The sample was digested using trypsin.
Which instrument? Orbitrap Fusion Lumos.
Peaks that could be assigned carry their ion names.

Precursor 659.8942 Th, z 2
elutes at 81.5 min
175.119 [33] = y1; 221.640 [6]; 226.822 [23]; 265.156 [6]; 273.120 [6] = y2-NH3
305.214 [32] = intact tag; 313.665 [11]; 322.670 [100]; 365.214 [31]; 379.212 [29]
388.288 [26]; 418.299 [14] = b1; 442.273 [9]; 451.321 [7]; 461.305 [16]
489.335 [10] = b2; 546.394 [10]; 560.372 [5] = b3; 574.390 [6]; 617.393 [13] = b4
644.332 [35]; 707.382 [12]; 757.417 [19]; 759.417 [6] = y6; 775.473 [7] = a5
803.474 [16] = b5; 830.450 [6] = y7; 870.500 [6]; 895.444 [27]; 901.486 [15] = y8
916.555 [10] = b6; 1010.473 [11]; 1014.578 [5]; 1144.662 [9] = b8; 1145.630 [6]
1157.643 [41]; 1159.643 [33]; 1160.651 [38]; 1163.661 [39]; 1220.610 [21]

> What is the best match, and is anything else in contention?
(+304.21)-LAAGWLIDR (99%)

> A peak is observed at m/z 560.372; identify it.
For m/z 560.372, the assignment is b3: the first 3 residues (LAA), charge 1+.

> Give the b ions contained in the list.
b1, b2, b3, b4, b5, b6 and b8.

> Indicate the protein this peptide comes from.
UDP-N-acetylenolpyruvoylglucosamine reductase (murB, P61433), residues 270 to 278.